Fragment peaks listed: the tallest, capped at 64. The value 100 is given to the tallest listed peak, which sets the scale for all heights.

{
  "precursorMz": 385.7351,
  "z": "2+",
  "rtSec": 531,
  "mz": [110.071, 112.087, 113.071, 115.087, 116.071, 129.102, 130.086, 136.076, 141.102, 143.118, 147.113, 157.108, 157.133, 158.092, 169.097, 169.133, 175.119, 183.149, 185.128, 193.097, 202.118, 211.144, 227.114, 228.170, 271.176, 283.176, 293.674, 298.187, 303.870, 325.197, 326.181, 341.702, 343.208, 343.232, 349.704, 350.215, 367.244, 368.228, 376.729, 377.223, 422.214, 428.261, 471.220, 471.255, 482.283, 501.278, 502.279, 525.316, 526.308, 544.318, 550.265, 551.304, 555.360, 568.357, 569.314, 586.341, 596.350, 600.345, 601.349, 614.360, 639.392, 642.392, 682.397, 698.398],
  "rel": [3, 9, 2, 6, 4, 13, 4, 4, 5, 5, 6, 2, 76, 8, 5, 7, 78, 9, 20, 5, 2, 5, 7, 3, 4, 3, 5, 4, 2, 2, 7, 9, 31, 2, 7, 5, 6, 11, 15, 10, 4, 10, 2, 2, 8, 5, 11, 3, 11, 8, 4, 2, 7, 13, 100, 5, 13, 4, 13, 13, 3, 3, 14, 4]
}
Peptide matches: {"LARSPAR": 0.40, "another sequence or form": 0.60}
Precursor neutral mass: 769.456 Da
Marked peaks:
* 175.119 = y1 +R
* 343.208 = y3 +PA
* 586.341 = y5 +RS
* 293.674 = y5++
* 185.128 = b2 +LA
* 428.261 = b4 +RS
* 525.316 = b5 +P
* 596.350 = b6 +A
* 157.108 = y1-H2O
* 158.092 = y1-NH3
* 325.197 = y3-H2O
* 326.181 = y3-NH3
* 569.314 = y5-NH3
* 157.133 = a2
* 568.357 = a6
* 376.729 = p-H2O++
* 377.223 = p-NH3++
* 141.102 = int(PA-CO)
* 169.097 = int(PA)
* 112.087 = immonium R-NH3

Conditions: Taxonomy: Homo sapiens. Recorded for this sample: material: right atrium biopsy; clinical group: mitral valve regurgitation; fraction: 11. Digestion was done with trypsin. Fragmentation: HCD; instrument: Q Exactive.